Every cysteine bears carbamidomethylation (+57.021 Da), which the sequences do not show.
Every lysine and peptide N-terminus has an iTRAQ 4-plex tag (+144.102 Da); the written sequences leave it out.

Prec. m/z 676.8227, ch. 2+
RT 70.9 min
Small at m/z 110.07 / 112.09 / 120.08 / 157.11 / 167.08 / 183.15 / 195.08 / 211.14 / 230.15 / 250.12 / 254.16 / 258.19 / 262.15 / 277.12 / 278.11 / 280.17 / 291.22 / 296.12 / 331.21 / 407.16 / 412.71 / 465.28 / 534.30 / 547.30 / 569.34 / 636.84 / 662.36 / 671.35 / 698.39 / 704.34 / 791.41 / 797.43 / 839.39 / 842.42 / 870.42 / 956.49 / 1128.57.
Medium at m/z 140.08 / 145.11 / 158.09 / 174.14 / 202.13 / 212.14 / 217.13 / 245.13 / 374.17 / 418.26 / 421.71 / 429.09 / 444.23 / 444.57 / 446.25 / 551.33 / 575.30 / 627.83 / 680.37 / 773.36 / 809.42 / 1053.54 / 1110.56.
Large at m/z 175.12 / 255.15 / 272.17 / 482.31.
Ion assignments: 175.12 = y1 +R | 272.17 = y2 +P | 482.31 = y4 +PL | 202.13 = b1 +G | 446.25 = b3 +PF | 575.30 = b4 +E | 704.34 = b5 +E | 157.11 = y1-18 | 158.09 = y1-17 | 254.16 = y2-18 | 255.15 = y2-17 | 465.28 = y4-17 | 551.33 = y5-98 | 680.37 = y6-98 | 809.42 = y7-98 | 956.49 = y8-98 | 1053.54 = y9-98 | 773.36 = b6-98 | 870.42 = b7-98 | 174.14 = a1 | 418.26 = a3 | 547.30 = a4 | 627.83 = prec-98^2 | 183.15 = int. PL-28 | 211.14 = int. PL | 217.13 = int. PF-28 | 245.13 = int. PF | 277.12 = int. FE | 374.17 = int. PFE | 112.09 = imm(R-17) | 120.08 = imm(F) | 145.11 = tag ion
Peptide call: GPFEES(ph)PLPR - 0.99
Theoretical neutral mass: 1351.6295 Da | Share of listed intensity explained: 75% | Bonds covered: 7 of 9 | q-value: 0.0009 | Stretches of unproven order: P2-F3, P7-L8

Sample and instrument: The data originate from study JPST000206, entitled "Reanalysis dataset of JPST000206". organism=Homo sapiens. Quantitative phosphoproteomics comparing a metastatic clone of the colorectal cancer cell line HCT116 with its non-metastatic parent clone. Sample conditions: strain: HCT116; material: cells; extract: IMAC phosphopeptide enrichment; itraq mix: metastatic clone (116, 117) and non-metastatic parent clone (114, 115). Peptides were produced with trypsin as the protease. The instrument in this experiment was LTQ Orbitrap Velos.